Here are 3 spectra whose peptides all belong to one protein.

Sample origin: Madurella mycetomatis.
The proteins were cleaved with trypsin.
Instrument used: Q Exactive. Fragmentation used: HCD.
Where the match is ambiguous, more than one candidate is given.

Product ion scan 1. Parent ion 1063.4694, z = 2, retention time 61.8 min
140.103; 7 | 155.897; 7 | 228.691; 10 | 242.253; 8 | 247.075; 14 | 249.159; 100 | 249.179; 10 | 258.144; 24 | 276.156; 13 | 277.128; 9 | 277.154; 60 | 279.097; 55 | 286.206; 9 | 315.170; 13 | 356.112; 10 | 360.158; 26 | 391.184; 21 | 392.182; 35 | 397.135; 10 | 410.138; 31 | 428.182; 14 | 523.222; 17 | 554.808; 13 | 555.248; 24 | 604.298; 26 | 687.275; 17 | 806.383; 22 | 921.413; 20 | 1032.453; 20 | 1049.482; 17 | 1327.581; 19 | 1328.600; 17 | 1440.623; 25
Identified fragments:
247.075 → int. DM
249.159 → a2
258.144 → y2-H2O
276.156 → y2
277.154 → b2
279.097 → int. YD
315.170 → int. TNV
360.158 → int. DMI
391.184 → y3
392.182 → int. LYD
410.138 → int. YDM
523.222 → int. LYDM
555.248 → b4
604.298 → y5
806.383 → y7
921.413 → y8
1032.453 → y9-NH3
1049.482 → y9
1327.581 → y11
1440.623 → y12
ID: YLYDMIDYQDTTNVDEK
Est. probability: 99%
Alternatives: nothing close

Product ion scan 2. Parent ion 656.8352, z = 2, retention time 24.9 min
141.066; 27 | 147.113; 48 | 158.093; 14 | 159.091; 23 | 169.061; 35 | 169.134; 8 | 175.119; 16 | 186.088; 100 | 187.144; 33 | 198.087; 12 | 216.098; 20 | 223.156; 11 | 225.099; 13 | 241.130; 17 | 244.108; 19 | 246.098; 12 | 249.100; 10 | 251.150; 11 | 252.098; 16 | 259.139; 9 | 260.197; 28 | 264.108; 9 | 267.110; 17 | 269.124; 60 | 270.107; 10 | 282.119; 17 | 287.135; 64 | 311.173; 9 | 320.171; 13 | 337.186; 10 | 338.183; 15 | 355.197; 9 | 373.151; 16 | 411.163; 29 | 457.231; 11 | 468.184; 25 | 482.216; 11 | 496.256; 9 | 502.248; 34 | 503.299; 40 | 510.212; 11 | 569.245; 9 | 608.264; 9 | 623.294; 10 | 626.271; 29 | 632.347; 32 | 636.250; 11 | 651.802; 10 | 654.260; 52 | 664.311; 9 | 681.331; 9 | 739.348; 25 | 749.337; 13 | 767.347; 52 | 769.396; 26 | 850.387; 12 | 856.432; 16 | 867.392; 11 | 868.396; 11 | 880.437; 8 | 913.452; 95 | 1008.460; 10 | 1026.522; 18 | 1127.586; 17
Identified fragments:
147.113 → y1
158.093 → a2
159.091 → W immonium
169.061 → b2-NH3
186.088 → b2
198.087 → int. NT-H2O
216.098 → int. NT
225.099 → int. SH
244.108 → int. GW
249.100 → int. HE-H2O
259.139 → a3
260.197 → y2
264.108 → int. GSH-H2O
267.110 → int. HE
269.124 → b3-H2O
270.107 → b3-NH3
282.119 → int. GSH
287.135 → b3
373.151 → int. EGW
411.163 → int. GSHE
457.231 → y8 2+
503.299 → y4
510.212 → int. HEGW
632.347 → y5
664.311 → b7-NH3
681.331 → b7
769.396 → y6
856.432 → y7
867.392 → b9
868.396 → b9 iso1
913.452 → y8
1127.586 → y10
ID: ANTLGSHEGWIK
Est. probability: 99%
Alternatives: nothing close

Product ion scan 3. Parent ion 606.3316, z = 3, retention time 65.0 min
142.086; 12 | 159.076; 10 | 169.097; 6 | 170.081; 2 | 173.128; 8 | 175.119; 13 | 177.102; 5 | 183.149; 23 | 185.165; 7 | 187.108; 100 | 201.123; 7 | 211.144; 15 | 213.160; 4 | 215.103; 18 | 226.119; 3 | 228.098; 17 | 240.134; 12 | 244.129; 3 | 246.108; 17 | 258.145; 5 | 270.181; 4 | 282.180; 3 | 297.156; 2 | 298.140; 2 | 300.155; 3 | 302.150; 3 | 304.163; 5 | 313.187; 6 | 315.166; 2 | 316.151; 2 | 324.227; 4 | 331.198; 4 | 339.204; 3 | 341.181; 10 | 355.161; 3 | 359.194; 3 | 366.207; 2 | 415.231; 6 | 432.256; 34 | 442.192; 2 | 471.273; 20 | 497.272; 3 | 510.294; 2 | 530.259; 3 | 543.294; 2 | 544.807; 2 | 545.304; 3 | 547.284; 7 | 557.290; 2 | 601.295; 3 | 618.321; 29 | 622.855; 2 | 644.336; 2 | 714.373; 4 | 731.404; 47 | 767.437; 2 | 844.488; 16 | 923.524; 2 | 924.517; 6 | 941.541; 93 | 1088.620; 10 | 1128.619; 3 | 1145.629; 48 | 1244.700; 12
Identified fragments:
159.076 → int. TG
173.128 → int. VT-CO
175.119 → y1
183.149 → int. PI-CO
185.165 → int. LV-CO
187.108 → a2
201.123 → int. VT
211.144 → int. PI
213.160 → int. LV
215.103 → b2
228.098 → int. TGS-H2O
240.134 → int. KE-H2O
244.129 → int. DK
246.108 → int. TGS
258.145 → int. KE
270.181 → int. LVG
298.140 → b3-H2O
300.155 → int. IAD
302.150 → int. GFP
304.163 → y2
315.166 → int. ADK
316.151 → b3
324.227 → int. PII
355.161 → b4-H2O
359.194 → int. TGSL
366.207 → y6 2+
415.231 → y3-NH3
432.256 → y3
442.192 → b5-H2O
471.273 → y8 2+
510.294 → int. PIIAD
530.259 → y4-NH3
544.807 → y9 2+
545.304 → y9 2+ iso1
547.284 → y4
601.295 → y5-NH3
618.321 → y5
622.855 → y11 2+
714.373 → y6-NH3
731.404 → y6
844.488 → y7
923.524 → y8-H2O
924.517 → y8-NH3
941.541 → y8
1088.620 → y9
1145.629 → y10
1244.700 → y11
ID: DVTGSLVGFPIIADKER
Est. probability: 99%
Alternatives: nothing close

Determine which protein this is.
Mitochondrial peroxiredoxin PRX1 (MMYC01_202536, A0A175W8P5).

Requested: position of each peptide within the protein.
ANTLGSHEGWIK (77-88), DVTGSLVGFPIIADKER (92-108), YLYDMIDYQDTTNVDEK (112-128).

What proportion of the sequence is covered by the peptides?
46 of 224 residues; coverage 21%.